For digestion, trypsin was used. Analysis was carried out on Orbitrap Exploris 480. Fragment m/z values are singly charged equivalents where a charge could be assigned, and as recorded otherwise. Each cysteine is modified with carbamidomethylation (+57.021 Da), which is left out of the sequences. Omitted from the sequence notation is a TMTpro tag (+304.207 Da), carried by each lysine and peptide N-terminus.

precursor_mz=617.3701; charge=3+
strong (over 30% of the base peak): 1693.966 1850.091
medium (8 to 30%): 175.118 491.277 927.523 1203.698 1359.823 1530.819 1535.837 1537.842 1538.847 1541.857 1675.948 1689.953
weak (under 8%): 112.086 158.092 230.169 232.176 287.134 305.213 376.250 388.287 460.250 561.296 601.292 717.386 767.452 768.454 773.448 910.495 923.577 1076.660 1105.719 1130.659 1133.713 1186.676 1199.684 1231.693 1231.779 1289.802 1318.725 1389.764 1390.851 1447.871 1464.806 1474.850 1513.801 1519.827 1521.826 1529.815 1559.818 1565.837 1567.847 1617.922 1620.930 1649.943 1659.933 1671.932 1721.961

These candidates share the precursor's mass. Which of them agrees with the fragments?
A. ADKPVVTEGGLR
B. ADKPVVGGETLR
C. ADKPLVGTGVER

C = ADKPLVGTGVER. Looking at matched b and y ions, we get 7 for A, 7 for B and 14 for C.

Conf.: 99%
Fragment ions: imm(R-NH3) = 112.086; y1-NH3+ = 158.092; y1+ = 175.118; y2-NH3+ = 287.134; tag ion = 305.213; b1+ = 376.250; y4+ = 460.250; b2+ = 491.277; y5+ = 561.296; y6-NH3+ = 601.292; y7+ = 717.386; y9-NH3+ = 910.495; b3+ = 923.577; y9+ = 927.523; a5+ = 1105.719; b5+ = 1133.713; b7+ = 1289.802; y10+ = 1359.823; b8+ = 1390.851; b9+ = 1447.871; y11+ = 1474.850; p+ = 1850.091